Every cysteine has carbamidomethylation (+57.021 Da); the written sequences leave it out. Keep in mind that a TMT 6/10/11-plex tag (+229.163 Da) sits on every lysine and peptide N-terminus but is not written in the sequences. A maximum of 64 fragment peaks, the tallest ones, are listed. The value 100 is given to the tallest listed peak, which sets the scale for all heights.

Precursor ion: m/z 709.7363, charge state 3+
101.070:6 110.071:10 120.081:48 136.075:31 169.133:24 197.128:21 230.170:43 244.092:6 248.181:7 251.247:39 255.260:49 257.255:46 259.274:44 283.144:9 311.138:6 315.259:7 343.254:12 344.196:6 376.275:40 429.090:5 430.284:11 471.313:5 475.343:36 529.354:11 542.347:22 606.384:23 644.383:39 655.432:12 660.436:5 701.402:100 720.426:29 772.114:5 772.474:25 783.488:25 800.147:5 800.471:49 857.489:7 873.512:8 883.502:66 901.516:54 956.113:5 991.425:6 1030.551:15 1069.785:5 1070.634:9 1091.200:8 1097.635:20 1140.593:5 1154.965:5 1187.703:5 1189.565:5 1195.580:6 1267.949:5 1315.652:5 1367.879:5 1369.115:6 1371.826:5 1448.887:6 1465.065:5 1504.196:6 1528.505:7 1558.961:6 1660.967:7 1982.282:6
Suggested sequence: ISVDGVTPVFYNMVK [99%]
Modifications: only the fixed ones
Formula: C93[13C]8H161N19[15N]2O26S
Calculated mass: 2126.1851 Da
Matched intensity: 57%
Bonds covered: 12 of 14
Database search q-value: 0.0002
Protein match: Cathepsin D (MGAL_10B023626, A0A8B6D4C8)
Protein positions: 185-199
Organism: Mytilus galloprovincialis
Measured neutral mass: 2126.187 Da
Residues whose order the peaks leave open: P8-V9, F10-Y11
Peak identities: b5+ = 701.402, b7+ = 901.516, b6+ = 800.471, immonium F = 120.081, whole tag = 230.170, y1+ = 376.275, b4+ = 644.383, y2+ = 475.343, immonium Y = 136.075, y4+ = 720.426, a6+ = 772.474, PV-CO internal = 169.133, y3+ = 606.384, PV internal = 197.128, b9+ = 1097.635, y6+ = 1030.551, b1+ = 343.254, b3+ = 529.354, b2+ = 430.284, FY-CO internal = 283.144, a1+ = 315.259, PVF internal = 344.196, FY internal = 311.138

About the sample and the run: The sample material stems from Mytilus galloprovincialis. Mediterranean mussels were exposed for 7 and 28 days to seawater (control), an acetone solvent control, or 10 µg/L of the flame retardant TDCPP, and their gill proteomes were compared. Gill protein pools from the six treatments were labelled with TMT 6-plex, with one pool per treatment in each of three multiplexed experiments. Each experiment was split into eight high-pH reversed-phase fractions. Sample conditions: run type: fraction series; material: gills; mixed conditions: control, solvent control (acetone) and TDCPP 10 µg/L at 7 and 28 days; extract: high pH reversed-phase peptide fraction; fraction: fraction 7. For digestion, trypsin was used. Instrument | LTQ Orbitrap Elite.